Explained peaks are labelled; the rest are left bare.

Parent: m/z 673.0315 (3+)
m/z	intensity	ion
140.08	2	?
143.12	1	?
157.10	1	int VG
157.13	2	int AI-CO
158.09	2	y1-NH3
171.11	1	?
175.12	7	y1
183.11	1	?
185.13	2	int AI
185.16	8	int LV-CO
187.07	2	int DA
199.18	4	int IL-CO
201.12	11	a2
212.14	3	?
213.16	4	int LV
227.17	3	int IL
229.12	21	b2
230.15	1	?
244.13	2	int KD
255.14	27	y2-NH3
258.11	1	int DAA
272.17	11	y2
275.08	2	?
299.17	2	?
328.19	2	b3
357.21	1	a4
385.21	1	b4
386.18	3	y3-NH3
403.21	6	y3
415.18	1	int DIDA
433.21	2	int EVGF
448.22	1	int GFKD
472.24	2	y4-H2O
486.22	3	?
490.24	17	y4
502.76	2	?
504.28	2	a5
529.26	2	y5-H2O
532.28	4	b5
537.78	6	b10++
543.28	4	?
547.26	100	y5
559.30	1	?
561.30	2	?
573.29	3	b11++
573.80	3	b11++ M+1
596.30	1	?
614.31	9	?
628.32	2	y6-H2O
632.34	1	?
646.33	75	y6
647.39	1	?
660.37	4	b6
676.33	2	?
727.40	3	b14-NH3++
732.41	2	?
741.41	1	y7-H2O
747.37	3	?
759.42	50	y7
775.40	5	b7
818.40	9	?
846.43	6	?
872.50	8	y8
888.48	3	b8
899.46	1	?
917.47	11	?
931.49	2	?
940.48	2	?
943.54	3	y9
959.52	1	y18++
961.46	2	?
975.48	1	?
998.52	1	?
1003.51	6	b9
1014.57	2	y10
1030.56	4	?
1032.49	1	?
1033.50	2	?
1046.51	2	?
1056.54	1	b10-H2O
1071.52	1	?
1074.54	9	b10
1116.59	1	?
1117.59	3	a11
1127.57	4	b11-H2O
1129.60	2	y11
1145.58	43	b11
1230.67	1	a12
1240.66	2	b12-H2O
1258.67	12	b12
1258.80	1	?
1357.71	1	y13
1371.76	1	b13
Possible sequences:
  VEVGFKDIDAAILVGSMPR (near certain)
Modifications: none | Explained intensity: 85% | Cleavages seen: 18 of 18 | Source protein: Malate dehydrogenase (LOC127355049, A0A8C4GJ15) | Precursor neutral mass: 2016.073 Da

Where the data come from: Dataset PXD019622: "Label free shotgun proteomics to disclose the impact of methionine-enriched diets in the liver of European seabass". Taxon: Dicentrarchus labrax. Conditions of this sample: material: liver; time: 85 days of feeding. The digestion used trypsin. Acquisition instrument: Q Exactive.